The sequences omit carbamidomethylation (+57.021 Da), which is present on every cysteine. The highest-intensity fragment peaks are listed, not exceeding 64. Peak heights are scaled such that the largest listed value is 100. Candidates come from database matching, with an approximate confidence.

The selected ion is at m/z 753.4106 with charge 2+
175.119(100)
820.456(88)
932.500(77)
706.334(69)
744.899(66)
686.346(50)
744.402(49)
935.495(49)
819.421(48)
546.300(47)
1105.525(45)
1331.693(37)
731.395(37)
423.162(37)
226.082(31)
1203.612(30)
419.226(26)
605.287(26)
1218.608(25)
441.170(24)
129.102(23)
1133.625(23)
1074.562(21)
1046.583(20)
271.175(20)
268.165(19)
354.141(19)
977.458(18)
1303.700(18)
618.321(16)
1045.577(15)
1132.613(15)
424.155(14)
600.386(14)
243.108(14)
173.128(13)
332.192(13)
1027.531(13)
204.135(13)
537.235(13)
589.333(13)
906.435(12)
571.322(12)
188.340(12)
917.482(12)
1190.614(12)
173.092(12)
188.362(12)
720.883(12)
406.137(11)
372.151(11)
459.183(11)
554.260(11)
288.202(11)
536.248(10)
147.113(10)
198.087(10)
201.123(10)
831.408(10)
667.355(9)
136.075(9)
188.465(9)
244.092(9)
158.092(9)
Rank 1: ATIERDGYAQILR [99%]
Modifications: none; Elemental formula: C65H108N20O21; Error: +4.6 ppm; Intensity explained: 45%; Bonds covered: 9 of 12; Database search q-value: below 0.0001; From protein: Aconitate hydratase, mitochondrial (Aco2, Q99KI0); Protein's organism: Mus musculus; Measured neutral mass: 1504.807 Da
Fragment assignments:
* 175.119 = y1
* 744.899 = precursor-NH3²⁺
* 686.346 = b6
* 744.402 = precursor-H2O²⁺
* 935.495 = y8
* 546.300 = y9²⁺
* 1105.525 = b10
* 1331.693 = b12
* 1203.612 = y10-NH3
* 1218.608 = b11
* 1074.562 = y9-NH3
* 271.175 = y2-NH3
* 268.165 = b3-H2O
* 977.458 = b9
* 1303.700 = a12
* 600.386 = y5
* 906.435 = b8
* 571.322 = b5
* 917.482 = y8-H2O
* 1190.614 = a11
* 173.092 = b2
* 288.202 = y2
* 136.075 = Y immonium
* 158.092 = y1-NH3

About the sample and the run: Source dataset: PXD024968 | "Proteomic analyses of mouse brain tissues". Sample from Mus musculus. The proteins had been digested by trypsin. Acquisition: HCD on Q Exactive HF.